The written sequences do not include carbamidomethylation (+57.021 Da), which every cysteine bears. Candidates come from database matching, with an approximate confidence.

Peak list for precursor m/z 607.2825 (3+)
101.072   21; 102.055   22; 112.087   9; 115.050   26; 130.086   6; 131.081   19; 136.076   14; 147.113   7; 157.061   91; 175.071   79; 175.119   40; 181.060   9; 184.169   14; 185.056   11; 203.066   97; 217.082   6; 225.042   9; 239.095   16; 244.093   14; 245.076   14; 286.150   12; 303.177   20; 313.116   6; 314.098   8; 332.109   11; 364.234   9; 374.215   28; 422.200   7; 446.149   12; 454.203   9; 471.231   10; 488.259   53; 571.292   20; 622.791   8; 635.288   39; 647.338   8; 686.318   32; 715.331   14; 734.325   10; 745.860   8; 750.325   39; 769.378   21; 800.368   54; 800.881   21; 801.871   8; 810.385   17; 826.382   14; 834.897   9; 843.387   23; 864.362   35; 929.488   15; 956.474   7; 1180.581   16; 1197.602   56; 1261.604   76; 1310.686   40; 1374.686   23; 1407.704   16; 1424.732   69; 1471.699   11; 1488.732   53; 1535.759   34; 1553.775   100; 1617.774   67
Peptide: SDENIRQLNDM[+15.9949]NAQR
P(correct): 99%
Elemental formula: C70H118N26O29S
Cleavages seen: 13 of 14
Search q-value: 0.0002
Order not fixed by the main ion series: S1-D2
Fragment ions: immonium Q (101.072), immonium E (102.055), immonium R-17 (112.087), a2 (175.071), y1 (175.119), b2-18 (185.056), b2 (203.066), int. DE-28 (217.082), int. EN (244.093), int. DE (245.076), y2-17 (286.150), y2 (303.177), b3-18 (314.098), b3 (332.109), y3 (374.215), b7^2+ (422.200), b4 (446.149), y4-17 (471.231), y4 (488.259), y5-64 (571.292), y10-17^2+ (622.791), y5 (635.288), y6-64 (686.318), b6 (715.331), y6 (750.325), y7-64 (800.368), y13-17^2+ (800.881), b7 (843.387), y7 (864.362), b8 (956.474), y10-64 (1197.602), y10 (1261.604), y11-64 (1310.686), y11 (1374.686), y12-64 (1424.732), y12-17 (1471.699), y12 (1488.732), y13-64 (1553.775), y13 (1617.774)

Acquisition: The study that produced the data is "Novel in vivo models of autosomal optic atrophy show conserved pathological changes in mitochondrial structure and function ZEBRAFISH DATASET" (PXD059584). Source species: Danio rerio. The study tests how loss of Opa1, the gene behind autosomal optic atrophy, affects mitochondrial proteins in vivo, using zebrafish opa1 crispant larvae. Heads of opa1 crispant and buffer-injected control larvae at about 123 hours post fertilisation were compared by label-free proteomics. Recorded for this sample: material: larval heads. Protease used: trypsin. Instrument | Q Exactive. Peaks come from MaxQuant's processed lists, in which most multiply charged fragments are given as 1+.